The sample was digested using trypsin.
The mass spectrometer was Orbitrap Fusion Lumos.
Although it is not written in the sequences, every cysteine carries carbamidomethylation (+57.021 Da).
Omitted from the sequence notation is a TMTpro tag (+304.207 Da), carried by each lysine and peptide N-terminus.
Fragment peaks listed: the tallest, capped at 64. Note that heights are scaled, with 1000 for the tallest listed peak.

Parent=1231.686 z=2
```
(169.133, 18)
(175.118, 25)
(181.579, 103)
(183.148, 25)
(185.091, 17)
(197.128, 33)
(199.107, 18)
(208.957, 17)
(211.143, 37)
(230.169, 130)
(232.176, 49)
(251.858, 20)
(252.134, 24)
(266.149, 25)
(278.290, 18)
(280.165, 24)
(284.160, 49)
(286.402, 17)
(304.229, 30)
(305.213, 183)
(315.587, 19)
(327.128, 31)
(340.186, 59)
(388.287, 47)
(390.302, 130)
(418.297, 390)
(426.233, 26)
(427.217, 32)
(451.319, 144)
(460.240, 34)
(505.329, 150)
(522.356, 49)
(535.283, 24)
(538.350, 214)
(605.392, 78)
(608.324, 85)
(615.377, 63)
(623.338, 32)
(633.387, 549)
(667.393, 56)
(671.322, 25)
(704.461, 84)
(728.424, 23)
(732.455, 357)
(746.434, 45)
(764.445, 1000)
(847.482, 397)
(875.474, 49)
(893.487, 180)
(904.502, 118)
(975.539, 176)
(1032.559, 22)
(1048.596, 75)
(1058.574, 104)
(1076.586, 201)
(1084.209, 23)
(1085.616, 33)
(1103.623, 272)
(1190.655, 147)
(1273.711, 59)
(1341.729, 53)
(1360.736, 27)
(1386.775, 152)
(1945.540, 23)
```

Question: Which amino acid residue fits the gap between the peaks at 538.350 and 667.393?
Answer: The gap is 129.043, which matches glutamate (E), residue mass 129.043.

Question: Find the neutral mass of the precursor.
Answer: 2461.357 Da [(m/z − 1.00728) × 2].

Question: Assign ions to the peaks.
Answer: 764.45 (y4+), 633.39 (b3+), 847.48 (b5+), 418.30 (b1+), 732.46 (b4+), 1103.62 (y7+), 538.35 (y2+), 1076.59 (b8+), 305.21 (intact tag), 893.49 (y5+), 975.54 (b7+), 1386.78 (y10+), 505.33 (b2+), 1190.66 (y8+), 451.32 (y1+), 390.30 (a1+), 904.50 (b6+), 1058.57 (b8-H2O+), 704.46 (a4+), 605.39 (a3+), 1048.60 (a8+), 615.38 (b3-H2O+), 340.19 (int(PIE)), 667.39 (y3+), 1341.73 (b11-H2O+), 284.16 (int(PVS)), 875.47 (y5-H2O+), 746.43 (y4-H2O+), 211.14 (int(PI)), 197.13 (int(PV)), 1085.62 (y7-H2O+), 427.22 (int(SPIE)), 623.34 (int(PVSPIE)), 266.15 (int(PVS-H2O)), 183.15 (int(PI-CO)), 169.13 (int(PV-CO)), 199.11 (int(TP)), 185.09 (int(SP))

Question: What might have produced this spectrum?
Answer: LSQVN(deam)GATPVSPIEPESK [confident, 99%]

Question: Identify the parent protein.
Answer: Myb-binding protein 1A (Mybbp1a, Q7TPV4), residues 1270 to 1287.

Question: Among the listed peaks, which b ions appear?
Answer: b1, b2, b3, b4, b5, b6, b7 and b8.

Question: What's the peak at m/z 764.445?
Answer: m/z 764.445 represents y4+, namely the last 4 residues (PESK), charge 1+.